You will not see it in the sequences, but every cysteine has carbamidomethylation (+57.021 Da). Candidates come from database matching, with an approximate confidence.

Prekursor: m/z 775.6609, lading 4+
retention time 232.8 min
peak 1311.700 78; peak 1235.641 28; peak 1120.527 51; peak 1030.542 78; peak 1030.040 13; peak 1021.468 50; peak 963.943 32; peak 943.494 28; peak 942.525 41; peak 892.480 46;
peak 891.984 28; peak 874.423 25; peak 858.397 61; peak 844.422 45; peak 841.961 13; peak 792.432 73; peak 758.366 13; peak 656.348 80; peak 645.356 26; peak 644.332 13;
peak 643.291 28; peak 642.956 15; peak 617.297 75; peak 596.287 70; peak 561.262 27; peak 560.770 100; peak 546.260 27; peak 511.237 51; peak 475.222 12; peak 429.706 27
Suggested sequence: LHHAMMGTAAVAIGTAAAIPGTLVNLAAGGGER
Match confidence: good
Molecular formula: C133H223N41O40S2 | Mass error: +0.9 ppm | Share of listed intensity explained: 54% | Bonds covered: 9 of 32 | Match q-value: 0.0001 | From protein: Aconitate isomerase (prpF, Q88KF3) | Protein positions: 313-345 | Organism: Pseudomonas putida
Fragment annotation:
| m/z | ion |
|---|---|
| 560.770 | b11(2+) |
| 656.348 | y14(2+) |
| 1311.700 | y14 |
| 617.297 | y7 |
| 596.287 | b12(2+) |
| 1120.527 | b11 |
| 511.237 | b10(2+) |
| 1021.468 | b10 |
| 844.422 | y9 |
| 943.494 | y10 |
| 546.260 | y6 |
| 758.366 | b16-18(2+) |
| 475.222 | y5 |

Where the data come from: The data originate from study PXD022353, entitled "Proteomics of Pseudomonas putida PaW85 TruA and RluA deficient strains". This one is from Pseudomonas putida KT2440. Conditions of this sample: strain: PaW85 (KT2440 isogenic); material: whole cells; genotype: truA deletion; medium: M9 glucose + casamino acids; time: mid-log phase. Protein cleavage by trypsin. Mass spectrometer used: LTQ Orbitrap XL.